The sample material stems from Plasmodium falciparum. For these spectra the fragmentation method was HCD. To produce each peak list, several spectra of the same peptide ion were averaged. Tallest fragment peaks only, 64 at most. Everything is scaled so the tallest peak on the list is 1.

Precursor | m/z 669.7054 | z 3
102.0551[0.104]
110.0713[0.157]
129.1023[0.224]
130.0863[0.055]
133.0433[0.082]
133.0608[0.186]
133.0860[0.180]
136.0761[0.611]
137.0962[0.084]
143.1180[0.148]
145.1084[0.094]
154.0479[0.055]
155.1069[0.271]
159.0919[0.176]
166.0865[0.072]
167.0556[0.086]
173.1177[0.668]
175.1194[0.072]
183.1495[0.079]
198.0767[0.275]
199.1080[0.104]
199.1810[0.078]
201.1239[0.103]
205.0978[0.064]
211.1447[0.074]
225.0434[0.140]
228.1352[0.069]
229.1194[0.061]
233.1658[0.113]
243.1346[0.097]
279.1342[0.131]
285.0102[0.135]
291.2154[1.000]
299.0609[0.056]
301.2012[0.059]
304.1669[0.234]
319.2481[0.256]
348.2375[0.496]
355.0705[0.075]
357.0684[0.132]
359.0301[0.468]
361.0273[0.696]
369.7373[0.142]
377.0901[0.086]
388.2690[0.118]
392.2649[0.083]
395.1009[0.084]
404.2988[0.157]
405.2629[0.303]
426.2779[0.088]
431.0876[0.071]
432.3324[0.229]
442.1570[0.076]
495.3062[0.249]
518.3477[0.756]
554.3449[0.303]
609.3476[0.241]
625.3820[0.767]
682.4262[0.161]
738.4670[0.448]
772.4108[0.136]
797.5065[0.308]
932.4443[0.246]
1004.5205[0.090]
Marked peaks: 291.2154 = y1 | 518.3477 = b3 | 136.0761 = imm. Y | 348.2375 = y2 | 797.5065 = b6-H2O | 405.2629 = b2 | 495.3062 = y3 | 932.4443 = y6 | 609.3476 = y4 | 772.4108 = y5 | 145.1084 = whole tag | 133.0433 = imm. C(cam)
Peptide candidates: {"[+144.1021]-FILPISFIC[+57.0215]YNFGK[+144.1021]": "secure, 99%"}
Theoretical neutral mass: 2006.0943 Da
Intensity explained: 34%